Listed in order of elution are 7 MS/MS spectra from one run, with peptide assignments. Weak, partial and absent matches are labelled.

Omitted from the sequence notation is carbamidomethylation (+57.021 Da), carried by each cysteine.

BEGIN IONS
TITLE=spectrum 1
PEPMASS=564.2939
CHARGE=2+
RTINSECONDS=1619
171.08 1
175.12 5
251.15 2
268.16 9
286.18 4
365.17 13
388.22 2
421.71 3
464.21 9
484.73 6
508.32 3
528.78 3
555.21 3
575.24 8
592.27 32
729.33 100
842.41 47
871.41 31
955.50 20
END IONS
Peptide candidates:
* ATLLHQSSDR: high
Fragment annotation: y1 175.12; int LH 251.15; b3-H2O 268.16; b3 286.18; y6^2+ 365.17; y7^2+ 421.71; y4 464.21; y9^2+ 528.78; y5-NH3 575.24; y5 592.27; y6 729.33; y7 842.41; y8 955.50

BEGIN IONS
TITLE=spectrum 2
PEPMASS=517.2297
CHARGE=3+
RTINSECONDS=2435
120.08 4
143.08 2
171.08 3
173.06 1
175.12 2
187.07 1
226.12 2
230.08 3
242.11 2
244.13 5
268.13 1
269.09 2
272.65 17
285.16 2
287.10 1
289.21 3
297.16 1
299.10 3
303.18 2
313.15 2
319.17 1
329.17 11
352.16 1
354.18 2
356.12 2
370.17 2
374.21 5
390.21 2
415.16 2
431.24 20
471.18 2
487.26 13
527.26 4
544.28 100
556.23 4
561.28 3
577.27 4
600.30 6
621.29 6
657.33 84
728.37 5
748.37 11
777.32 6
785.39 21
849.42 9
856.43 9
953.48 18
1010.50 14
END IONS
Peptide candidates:
* GDGGPP(+15.99)GM(+15.99)TGFP(+15.99)GAAGR: low
* GDGGP(+15.99)P(+15.99)GMTGFP(+15.99)GAAGR: very low
The peaks do not settle the modification site.
Fragment annotation, assuming the first: imm(F) 120.08; int AA 143.08; int P(+15.99)G 171.08; b2 173.06; y1 175.12; b3 230.08; int P(+15.99)GA 242.11; int GPP(+15.99) 268.13; b4-H2O 269.09; y6^2+ 272.65; b4 287.10; y3 303.18; int P(+15.99)GAA 313.15; int P(+15.99)GAAG 370.17; y4 374.21; int PP(+15.99)GM(+15.99) 415.16; y5 431.24; y6-NH3 527.26; y6 544.28; y8 748.37; y9 849.42

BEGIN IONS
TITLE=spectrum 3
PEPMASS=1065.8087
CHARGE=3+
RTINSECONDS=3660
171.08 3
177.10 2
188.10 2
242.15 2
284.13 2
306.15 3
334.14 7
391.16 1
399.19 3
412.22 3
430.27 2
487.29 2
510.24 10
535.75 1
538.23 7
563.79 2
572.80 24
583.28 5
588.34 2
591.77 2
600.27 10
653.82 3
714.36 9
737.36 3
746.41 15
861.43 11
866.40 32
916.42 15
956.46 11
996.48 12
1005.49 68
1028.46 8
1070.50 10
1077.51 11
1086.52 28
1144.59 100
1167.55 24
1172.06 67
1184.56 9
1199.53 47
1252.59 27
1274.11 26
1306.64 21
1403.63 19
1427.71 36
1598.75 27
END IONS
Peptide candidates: unassigned

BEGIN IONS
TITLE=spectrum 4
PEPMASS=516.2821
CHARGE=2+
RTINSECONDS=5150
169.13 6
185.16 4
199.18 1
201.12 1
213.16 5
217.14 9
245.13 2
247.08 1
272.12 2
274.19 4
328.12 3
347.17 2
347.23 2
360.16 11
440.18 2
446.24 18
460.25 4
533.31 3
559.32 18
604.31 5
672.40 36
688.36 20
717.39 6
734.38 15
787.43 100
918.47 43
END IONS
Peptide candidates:
* IMDLLGDRV: high
Fragment annotation: a2 217.14; b2 245.13; int MD 247.08; y2 274.19; b3 360.16; y4 446.24; y5 559.32; y6 672.40; y7 787.43; y8 918.47

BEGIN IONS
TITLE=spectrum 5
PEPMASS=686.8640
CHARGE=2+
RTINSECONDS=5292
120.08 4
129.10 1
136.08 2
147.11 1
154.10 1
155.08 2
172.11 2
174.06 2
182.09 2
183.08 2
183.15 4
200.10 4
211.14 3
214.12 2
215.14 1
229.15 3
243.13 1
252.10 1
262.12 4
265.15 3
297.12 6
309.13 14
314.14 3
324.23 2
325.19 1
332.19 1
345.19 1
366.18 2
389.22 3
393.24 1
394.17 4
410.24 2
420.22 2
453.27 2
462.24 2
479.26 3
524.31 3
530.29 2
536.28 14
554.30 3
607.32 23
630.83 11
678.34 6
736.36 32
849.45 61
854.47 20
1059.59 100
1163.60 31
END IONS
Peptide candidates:
* QANPILEAFGNAK: medium
* QANPLLEAFGNAK: very low
These differ only by I and L, which have the same mass.
Fragment annotation, assuming the first: imm(F) 120.08; y1-H2O 129.10; y1 147.11; a2 172.11; b2-H2O 182.09; b2-NH3 183.08; int PI-CO 183.15; b2 200.10; int PI 211.14; int LE-CO 215.14; int LE 243.13; b3-NH3 297.12; b3 314.14; int PIL 324.23; int NPI 325.19; y3 332.19; y4 389.22; b4-NH3 394.17; int PILE 453.27; int PILEA 524.31; y10^2+ 530.29; y5 536.28; y6 607.32; y7 736.36; y8 849.45; y10 1059.59

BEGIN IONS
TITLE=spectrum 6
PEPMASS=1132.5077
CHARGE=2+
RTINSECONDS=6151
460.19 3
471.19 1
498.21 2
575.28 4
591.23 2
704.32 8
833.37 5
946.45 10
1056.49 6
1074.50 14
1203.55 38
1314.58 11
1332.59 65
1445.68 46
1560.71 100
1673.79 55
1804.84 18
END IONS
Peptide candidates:
* MAQ(+0.98)QMLDLEEQLEEEEAAR: low
* MAQQ(+0.98)MLDLEEQLEEEEAAR: low
The peaks do not settle the modification site.
Fragment annotation, assuming the first: b4 460.19; y5 575.28; b5 591.23; b6 704.32; y7 833.37; y8 946.45; y9-H2O 1056.49; y9 1074.50; y10 1203.55; y11-H2O 1314.58; y11 1332.59; y12 1445.68; b13 1560.71; y14 1673.79; y15 1804.84

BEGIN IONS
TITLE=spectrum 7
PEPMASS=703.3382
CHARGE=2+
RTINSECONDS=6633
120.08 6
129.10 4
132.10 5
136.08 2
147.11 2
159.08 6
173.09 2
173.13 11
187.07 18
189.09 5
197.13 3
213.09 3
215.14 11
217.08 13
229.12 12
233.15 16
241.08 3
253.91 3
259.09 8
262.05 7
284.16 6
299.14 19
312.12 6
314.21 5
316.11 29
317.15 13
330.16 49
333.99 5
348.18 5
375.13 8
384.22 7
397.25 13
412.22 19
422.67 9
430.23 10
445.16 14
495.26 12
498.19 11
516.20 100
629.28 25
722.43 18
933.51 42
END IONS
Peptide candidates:
* DAEEAISQTIDTI: high
Fragment annotation: y1 132.10; a2 159.08; b2 187.07; int DT-CO 189.09; y2-H2O 215.14; int DT 217.08; int ID 229.12; y2 233.15; int EE-H2O 241.08; int EE 259.09; int SQT-H2O 299.14; b3 316.11; int SQT 317.15; y3 348.18; int ISQT 430.23; b4 445.16; b5-H2O 498.19; b5 516.20; b6 629.28

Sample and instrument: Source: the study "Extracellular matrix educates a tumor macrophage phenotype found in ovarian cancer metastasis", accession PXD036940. Species: Homo sapiens. Sample details: clinical group: ovarian cancer metastasis; extract: ECM enrichment, urea solubilization, trypsin digest. Protease used: trypsin. The experiment used Q Exactive as its mass spectrometer.